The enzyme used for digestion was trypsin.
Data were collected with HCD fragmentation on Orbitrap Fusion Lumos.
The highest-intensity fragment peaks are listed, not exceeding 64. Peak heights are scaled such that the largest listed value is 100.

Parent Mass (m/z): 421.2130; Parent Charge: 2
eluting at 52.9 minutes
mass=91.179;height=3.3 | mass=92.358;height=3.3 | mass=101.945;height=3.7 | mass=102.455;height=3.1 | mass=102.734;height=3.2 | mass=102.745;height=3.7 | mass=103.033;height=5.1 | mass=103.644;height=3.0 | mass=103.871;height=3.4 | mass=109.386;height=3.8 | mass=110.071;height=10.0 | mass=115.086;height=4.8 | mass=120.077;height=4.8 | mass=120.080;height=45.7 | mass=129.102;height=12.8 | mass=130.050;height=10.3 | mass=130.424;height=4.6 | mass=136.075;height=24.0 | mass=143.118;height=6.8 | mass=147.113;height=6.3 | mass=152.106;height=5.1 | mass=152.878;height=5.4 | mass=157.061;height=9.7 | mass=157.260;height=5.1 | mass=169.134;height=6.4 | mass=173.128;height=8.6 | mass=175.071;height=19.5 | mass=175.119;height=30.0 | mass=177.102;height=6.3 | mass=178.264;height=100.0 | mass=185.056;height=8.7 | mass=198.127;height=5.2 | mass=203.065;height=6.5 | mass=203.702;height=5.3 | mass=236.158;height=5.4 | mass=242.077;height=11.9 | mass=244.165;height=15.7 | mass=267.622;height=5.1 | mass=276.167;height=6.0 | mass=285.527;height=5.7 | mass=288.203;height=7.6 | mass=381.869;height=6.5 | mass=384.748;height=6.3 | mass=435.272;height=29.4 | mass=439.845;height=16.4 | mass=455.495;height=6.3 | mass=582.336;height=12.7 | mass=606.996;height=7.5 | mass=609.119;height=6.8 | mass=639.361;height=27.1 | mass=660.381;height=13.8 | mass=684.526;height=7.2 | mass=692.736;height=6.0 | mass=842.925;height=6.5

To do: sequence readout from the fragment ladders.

The uncharged mass of the precursor at m/z 421.2130 (2+) is 840.411 Da.

The y series is read from the C-terminus and starts from water plus a proton (19.018):
y1 175.119: +156.101 = R
y2 288.203: +113.084 = L/I
y3 435.272: +147.069 = F
y4 582.336: +147.064 = F
y5 639.361: +57.025 = G
The last y ion falls 202.06 short of MH+, which corresponds to tentatively A + M, or D + S, order unknown

That gives {202.06}GFFLR; these steps do not settle the rest. Any L could be I.

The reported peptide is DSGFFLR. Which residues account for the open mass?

Gap 202.06 -> DS (202.059)
Whole peptide: calculated 840.413 Da, measured 840.411.

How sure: very high, 99%
Ion assignments:
ion	m/z
F immonium	120.080
a(2)	175.071
y(1)	175.119
b(2)-18	185.056
b(2)	203.065
b(3)-18	242.077
y(2)	288.203
y(3)	435.272
y(4)	582.336
y(5)	639.361